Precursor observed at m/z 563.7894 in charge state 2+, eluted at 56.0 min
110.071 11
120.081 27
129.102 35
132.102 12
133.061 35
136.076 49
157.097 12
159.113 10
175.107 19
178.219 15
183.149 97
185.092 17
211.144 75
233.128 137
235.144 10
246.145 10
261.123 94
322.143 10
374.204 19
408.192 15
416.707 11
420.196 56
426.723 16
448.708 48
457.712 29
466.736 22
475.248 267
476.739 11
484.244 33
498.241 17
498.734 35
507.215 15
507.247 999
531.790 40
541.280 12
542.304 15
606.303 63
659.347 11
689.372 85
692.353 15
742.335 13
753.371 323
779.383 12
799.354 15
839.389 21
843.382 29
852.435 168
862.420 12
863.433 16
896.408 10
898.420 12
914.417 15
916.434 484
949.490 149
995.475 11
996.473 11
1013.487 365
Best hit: IPYFRQM(ox)GV
Confidence in the match: 0.99
PTMs: oxidation on M7
Mass error: +0.1 ppm
Matched intensity: 86%
Bonds covered: 6 of 8
Protein match: Phosphoglucomutase-like protein 5 (PGM5, Q15124)
Location: 325-333
Residues whose order the peaks leave open: R5-Q6, G8-V9
Fragment ions: 120.081 (imm. F); 136.076 (imm. Y); 157.097 (y2-H2O); 175.107 (y2); 183.149 (a2); 211.144 (b2); 233.128 (internal-PY-CO); 261.123 (internal-PY); 322.143 (y3); 374.204 (b3); 408.192 (internal-PYF); 475.248 (y8-CH4SO^2+); 476.739 (b7^2+); 498.734 (y8-NH3^2+); 507.247 (y8^2+); 531.790 (p-CH4SO^2+); 542.304 (y5-CH4SO); 606.303 (y5); 689.372 (y6-CH4SO); 692.353 (internal-PYFRQ); 753.371 (y6); 839.389 (internal-PYFRQM(ox)); 852.435 (y7-CH4SO); 916.434 (y7); 949.490 (y8-CH4SO); 1013.487 (y8)

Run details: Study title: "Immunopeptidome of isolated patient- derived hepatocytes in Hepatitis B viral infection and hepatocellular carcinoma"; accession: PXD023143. The sample was obtained from Homo sapiens. The sample: extract: HLA-I bound peptides (immunoprecipitation). Digestion enzyme: none used. The mass spectrometer used was Orbitrap Fusion Lumos, with HCD as the fragmentation method.